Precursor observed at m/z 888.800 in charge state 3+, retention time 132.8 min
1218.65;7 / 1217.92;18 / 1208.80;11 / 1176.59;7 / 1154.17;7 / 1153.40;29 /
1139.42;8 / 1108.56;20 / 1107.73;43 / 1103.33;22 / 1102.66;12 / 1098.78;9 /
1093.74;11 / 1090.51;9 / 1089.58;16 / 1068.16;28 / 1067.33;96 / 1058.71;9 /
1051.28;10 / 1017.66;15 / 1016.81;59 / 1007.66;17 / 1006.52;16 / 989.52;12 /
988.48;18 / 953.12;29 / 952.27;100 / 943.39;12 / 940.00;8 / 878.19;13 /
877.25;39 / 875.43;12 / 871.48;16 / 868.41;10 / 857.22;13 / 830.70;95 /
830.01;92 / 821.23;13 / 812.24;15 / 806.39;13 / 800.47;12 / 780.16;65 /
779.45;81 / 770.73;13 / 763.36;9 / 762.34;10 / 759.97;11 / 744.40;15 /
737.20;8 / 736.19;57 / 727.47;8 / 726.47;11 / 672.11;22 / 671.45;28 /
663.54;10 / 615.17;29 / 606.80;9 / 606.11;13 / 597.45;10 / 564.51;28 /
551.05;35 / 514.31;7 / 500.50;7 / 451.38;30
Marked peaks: [(451.38, "y1 +K[+304.2071]"), (564.51, "y2 +I"), (663.54, "y3 +V"), (800.47, "y4 +H"), (871.48, "y5 +A"), (500.50, "y6++ +Q"), (551.05, "y7++ +T"), (736.19, "y10++ +ELQ"), (779.45, "y11++ +S"), (830.01, "y12++ +T"), (952.27, "y14++ +ML"), (1016.81, "y15++ +E"), (1067.33, "y16++ +T"), (1102.66, "y17++ +A"), (1153.40, "y18++ +T"), (1217.92, "y19++ +E"), (762.34, "b7"), (1006.52, "b9 +ML"), (1051.28, "b19++"), (1107.73, "b20++ +I"), (514.31, "b5-H2O"), (744.40, "b7-H2O"), (875.43, "b8-H2O"), (988.48, "b9-H2O"), (1176.59, "b11-H2O"), (1098.78, "b20-H2O++"), (615.17, "y8++ or b6-H2O"), (989.52, "b9-H2O isotope")]
Best hit: TEETATEMLTSELQTQAHVIK[+304.2071] (0.99)
PTMs: a TMTpro tag on K21
Formula: C107[13C]7H191N27[15N]2O41S
Theoretical neutral mass: 2663.3649 Da
Matched intensity: 57%
Bonds covered: 16 of 20
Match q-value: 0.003
From protein: A-kinase anchor protein 12 (AKAP12, Q02952)
Order not fixed by the main ion series: T1-E2, M8-L9, E12-Q14

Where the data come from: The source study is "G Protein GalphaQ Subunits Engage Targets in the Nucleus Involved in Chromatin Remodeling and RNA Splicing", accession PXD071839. This one is from Homo sapiens. The digestion used trypsin. Setup: Orbitrap Fusion, CID. Fragment masses are of low resolution, good to about 0.5 m/z.